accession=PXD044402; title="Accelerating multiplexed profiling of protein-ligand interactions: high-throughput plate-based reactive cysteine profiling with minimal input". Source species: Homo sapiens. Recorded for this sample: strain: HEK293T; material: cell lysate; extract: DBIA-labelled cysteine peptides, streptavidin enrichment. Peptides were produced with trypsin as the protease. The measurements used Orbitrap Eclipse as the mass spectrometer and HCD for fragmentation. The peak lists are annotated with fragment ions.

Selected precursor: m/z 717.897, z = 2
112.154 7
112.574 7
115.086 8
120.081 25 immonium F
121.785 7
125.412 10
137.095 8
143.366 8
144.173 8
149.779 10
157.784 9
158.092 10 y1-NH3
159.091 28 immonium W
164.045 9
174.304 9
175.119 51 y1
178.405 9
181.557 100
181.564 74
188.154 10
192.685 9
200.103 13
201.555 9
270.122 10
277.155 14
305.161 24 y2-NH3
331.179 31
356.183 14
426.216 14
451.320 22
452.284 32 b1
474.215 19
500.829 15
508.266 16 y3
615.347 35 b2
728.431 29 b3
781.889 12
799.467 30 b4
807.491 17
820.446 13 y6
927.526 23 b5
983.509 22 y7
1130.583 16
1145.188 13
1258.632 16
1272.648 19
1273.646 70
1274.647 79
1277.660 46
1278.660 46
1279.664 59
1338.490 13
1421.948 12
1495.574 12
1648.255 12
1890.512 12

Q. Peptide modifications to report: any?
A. Yes (a TMTpro tag on the N-terminus).

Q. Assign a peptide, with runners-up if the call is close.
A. [TMTpro]-FYIAQWFR
Probability: 99%

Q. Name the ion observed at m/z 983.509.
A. Ion y7 is the peak at m/z 983.509: the last 7 residues (YIAQWFR), charge 1+.

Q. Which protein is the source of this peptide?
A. Nipped-B-like protein (NIPBL, Q6KC79), residues 1675 to 1682.

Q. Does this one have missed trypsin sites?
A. No, none.

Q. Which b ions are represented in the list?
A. b1, b2, b3, b4 and b5.